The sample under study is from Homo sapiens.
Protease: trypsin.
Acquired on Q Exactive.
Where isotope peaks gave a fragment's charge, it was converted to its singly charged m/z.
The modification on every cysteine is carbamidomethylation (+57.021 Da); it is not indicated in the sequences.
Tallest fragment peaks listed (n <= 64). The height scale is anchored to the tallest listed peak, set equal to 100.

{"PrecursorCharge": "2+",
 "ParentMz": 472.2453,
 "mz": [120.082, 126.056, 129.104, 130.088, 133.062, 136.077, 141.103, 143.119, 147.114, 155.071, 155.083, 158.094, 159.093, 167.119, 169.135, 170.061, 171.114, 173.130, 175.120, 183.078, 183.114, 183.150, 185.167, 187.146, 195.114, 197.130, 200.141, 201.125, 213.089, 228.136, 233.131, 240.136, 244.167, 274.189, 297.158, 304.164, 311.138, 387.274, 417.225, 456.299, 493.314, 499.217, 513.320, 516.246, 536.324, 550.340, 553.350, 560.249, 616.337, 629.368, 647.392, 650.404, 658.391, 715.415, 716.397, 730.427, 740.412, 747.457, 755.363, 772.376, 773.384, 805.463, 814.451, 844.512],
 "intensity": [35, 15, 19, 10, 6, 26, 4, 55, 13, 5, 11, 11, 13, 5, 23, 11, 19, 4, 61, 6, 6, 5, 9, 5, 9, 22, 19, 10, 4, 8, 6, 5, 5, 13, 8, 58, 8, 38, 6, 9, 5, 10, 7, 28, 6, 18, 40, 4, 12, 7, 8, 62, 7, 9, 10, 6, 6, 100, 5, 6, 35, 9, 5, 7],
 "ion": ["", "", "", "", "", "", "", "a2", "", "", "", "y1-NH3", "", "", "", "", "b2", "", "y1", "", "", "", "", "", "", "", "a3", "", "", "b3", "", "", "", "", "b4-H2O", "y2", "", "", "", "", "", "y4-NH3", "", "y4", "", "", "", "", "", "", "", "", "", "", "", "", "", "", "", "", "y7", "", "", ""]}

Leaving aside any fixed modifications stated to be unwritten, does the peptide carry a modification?
No, there is none to report.

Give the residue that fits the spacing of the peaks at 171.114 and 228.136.
The gap is 57.022, which matches glycine (G), residue mass 57.021.

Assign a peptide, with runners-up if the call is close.
  GLGSIPDER: 99%

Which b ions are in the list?
b2 and b3.

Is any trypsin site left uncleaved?
Zero.

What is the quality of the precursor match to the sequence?
Since the calculated m/z is 472.2458, the error works out to -1.1 ppm.